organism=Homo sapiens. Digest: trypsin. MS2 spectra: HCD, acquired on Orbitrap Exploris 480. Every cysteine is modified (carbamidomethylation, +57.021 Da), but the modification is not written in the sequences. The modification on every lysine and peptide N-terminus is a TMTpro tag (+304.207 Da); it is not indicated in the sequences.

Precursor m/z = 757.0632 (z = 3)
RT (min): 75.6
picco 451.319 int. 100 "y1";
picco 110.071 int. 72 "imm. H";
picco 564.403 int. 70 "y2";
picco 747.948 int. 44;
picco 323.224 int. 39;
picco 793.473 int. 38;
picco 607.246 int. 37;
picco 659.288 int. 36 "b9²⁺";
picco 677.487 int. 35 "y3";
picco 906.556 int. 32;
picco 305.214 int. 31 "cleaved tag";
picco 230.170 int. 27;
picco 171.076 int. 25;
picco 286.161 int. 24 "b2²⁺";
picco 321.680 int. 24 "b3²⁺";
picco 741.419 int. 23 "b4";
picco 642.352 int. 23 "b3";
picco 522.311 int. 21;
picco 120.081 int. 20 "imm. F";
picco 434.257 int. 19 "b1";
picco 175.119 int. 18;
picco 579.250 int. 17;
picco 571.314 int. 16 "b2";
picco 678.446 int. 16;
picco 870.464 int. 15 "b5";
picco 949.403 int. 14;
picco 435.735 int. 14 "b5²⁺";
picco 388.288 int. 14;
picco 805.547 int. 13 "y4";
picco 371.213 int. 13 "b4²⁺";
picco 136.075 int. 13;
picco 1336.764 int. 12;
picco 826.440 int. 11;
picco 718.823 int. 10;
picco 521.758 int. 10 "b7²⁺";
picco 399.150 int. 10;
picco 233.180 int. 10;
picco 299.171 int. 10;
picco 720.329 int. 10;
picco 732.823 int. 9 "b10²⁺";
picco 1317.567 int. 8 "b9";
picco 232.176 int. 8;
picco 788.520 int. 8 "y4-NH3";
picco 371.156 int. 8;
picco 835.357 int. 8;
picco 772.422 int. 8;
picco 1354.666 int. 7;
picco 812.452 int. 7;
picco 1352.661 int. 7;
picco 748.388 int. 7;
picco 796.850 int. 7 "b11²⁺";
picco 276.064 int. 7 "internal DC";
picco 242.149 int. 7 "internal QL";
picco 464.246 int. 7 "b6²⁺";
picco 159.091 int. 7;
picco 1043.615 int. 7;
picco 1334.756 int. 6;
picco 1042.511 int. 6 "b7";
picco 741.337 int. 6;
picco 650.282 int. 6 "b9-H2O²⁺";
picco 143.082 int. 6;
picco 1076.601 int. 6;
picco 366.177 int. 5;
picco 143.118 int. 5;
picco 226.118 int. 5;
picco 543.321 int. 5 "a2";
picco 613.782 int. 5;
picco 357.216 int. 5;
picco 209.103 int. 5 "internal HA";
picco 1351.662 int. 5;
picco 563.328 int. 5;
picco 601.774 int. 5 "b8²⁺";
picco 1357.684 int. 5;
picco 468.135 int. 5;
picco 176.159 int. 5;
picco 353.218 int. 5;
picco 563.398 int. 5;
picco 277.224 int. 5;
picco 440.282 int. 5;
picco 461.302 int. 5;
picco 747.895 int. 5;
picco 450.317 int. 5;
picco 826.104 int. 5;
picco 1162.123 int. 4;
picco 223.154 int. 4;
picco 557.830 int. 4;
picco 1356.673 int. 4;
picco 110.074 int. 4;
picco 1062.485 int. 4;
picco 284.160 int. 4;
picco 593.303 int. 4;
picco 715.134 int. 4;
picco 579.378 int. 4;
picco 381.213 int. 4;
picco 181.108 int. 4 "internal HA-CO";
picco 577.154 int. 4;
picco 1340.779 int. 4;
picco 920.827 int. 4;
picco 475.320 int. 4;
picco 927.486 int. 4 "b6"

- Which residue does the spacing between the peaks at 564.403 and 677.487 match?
  Between the peaks lies a gap of 113.084, matching leucine or isoleucine (L/I), for which the residue mass is 113.084.

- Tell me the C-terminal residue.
  That is lysine (K).

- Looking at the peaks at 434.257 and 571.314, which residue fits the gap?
  The match is histidine (H): gap 137.057, residue mass 137.059.

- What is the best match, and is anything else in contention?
  EHAVEGDCDFQLLK
Chance of being right: 99%

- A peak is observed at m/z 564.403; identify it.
  The annotation at m/z 564.403 is y2, which stands for the last 2 residues (LK), charge 1+.

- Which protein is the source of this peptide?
  Alpha-2-HS-glycoprotein (AHSG, P02765), residues 107 to 120.